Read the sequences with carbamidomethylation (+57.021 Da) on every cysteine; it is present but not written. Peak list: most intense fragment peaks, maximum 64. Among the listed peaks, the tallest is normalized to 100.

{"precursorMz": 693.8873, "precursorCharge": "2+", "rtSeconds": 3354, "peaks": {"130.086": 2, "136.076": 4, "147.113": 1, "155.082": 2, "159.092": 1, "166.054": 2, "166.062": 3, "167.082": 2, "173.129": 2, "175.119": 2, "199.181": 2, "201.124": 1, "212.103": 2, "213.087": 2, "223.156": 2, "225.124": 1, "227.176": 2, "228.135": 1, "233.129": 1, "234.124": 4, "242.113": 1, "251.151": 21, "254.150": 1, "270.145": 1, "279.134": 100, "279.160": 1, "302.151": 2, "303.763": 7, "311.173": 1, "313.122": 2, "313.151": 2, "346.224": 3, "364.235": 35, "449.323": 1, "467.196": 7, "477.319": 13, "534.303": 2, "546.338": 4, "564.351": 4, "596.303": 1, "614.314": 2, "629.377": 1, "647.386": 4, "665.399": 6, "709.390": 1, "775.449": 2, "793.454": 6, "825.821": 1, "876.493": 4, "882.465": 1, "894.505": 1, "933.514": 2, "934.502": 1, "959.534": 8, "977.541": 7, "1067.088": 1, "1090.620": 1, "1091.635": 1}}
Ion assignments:
ion	m/z
y2	279.134
b2	251.151
b3	364.235
b4	477.319
b5	564.351
b6	665.399
b7	793.454
b8	894.505
b3-H2O	346.224
b5-H2O	546.338
b6-H2O	647.386
b7-H2O	775.449
b8-H2O	876.493
b9-H2O	977.541
b10-H2O	1090.620
a2	223.156
a4	449.323
internal-IS-CO	173.129
internal-LI-CO	199.181
internal-IS	201.124
internal-LI	227.176
imm Y	136.076
Sequence: IHLISTQTTIPY (confidence 99%)
Formula: C64H103N15O19
Protein's organism: Equus caballus
Stretches of unproven order: I1-H2, T9-I10, P11-Y12

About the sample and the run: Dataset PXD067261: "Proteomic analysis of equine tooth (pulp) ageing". Sample source (organism): Equus caballus. Experimental condition: material: dental pulp of cheek tooth; extract: guanidine hydrochloride extract. The digesting enzyme was trypsin. Run on Q Exactive HF.